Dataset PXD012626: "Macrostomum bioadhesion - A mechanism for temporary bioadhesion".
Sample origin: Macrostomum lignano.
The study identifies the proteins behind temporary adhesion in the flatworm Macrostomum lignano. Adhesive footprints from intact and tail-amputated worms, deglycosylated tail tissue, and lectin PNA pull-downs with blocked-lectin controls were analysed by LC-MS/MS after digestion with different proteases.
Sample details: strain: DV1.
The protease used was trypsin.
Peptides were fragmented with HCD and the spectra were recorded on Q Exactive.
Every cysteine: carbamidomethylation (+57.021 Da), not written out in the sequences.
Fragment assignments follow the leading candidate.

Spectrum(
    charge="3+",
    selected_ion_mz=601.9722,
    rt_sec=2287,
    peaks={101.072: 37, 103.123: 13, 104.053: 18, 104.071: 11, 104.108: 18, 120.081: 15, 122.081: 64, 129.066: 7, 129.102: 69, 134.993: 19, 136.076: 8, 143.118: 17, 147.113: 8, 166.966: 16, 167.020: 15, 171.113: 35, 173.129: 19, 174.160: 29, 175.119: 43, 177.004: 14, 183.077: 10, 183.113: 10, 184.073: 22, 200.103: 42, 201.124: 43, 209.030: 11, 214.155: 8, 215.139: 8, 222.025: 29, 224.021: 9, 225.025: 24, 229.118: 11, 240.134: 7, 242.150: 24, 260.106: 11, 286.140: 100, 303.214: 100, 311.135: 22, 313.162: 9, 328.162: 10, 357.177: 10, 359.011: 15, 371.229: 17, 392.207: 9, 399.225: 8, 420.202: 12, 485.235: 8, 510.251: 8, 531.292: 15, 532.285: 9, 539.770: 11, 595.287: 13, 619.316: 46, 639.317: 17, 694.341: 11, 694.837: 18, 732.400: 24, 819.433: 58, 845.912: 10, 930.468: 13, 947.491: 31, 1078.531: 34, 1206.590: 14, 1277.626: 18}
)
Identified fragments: 175.12 -> y1; 303.21 -> y2; 532.29 -> y4; 619.32 -> y5; 732.40 -> y6; 819.43 -> y7; 947.49 -> y8; 1078.53 -> y9; 539.77 -> y9++; 1206.59 -> y10; 1277.63 -> y11; 639.32 -> y11++; 845.91 -> y15++; 171.11 -> b2; 286.14 -> b3; 399.23 -> b4; 930.47 -> y8-NH3; 595.29 -> y10-NH3++; 694.34 -> y12-H2O++; 694.84 -> y12-NH3++; 510.25 -> b5-NH3; 143.12 -> a2; 371.23 -> a4; 173.13 -> int SL-CO; 183.11 -> int SL-H2O; 200.10 -> int QA; 201.12 -> int SL; 214.16 -> int LQ-CO; 229.12 -> int DL; 242.15 -> int LQ; 260.11 -> int QM; 328.16 -> int QAQ; 357.18 -> int DLQ; 101.07 -> imm(Q); 104.05 -> imm(M)
Candidates:
1) LGDLQAQMQSLSNDKR 0.99
Chemical formula: C73H126N24O27S
Calculated mass: 1802.8945 Da
Precursor error: +0.2 ppm
Intensity explained: 64%
Bonds covered: 14 of 15
Neutral mass: 1802.895 Da